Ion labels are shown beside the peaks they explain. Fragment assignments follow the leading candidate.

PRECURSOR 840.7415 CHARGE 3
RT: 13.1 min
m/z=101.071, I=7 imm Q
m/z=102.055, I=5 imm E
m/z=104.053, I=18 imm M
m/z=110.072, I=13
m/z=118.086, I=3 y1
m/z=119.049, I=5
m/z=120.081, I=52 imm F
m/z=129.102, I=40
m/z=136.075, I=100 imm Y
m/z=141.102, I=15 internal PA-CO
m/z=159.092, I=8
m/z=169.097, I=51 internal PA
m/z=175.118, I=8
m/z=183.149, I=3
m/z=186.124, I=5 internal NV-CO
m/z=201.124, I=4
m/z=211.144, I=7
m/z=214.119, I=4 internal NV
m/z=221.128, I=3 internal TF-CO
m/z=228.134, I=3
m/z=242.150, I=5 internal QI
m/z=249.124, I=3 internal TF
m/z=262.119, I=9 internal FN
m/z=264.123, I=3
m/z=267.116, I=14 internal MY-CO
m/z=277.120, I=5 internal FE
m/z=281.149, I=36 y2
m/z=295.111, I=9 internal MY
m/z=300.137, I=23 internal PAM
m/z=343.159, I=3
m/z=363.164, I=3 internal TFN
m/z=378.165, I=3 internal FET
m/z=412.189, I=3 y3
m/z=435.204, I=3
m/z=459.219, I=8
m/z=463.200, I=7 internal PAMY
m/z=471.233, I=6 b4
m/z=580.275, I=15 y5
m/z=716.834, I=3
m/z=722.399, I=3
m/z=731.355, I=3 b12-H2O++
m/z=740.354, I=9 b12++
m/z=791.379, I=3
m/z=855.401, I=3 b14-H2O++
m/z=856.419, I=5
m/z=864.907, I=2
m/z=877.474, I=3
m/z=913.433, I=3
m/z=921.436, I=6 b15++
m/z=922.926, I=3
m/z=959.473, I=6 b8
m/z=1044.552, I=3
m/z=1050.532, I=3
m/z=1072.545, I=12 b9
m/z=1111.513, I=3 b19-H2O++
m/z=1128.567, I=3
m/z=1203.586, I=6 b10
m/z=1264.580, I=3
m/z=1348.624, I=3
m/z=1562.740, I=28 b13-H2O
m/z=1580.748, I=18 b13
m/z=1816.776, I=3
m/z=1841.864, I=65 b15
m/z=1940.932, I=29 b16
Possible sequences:
* ANREKMTQIMFETFNVPAMYV [0.99]
Formula: C112H174N28O32S3
Theoretical neutral mass: 2519.2011 Da
Mass error: +0.6 ppm
Share of listed intensity explained: 80%
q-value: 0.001
Observed mass: 2519.203 Da
Residues the ladder does not order: A1-E4, K5-Q8, F11-E12, F14-N15, P17-A18

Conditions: The specimen is from Mus musculus. No protease was added before measurement. The peptides were measured on Q Exactive.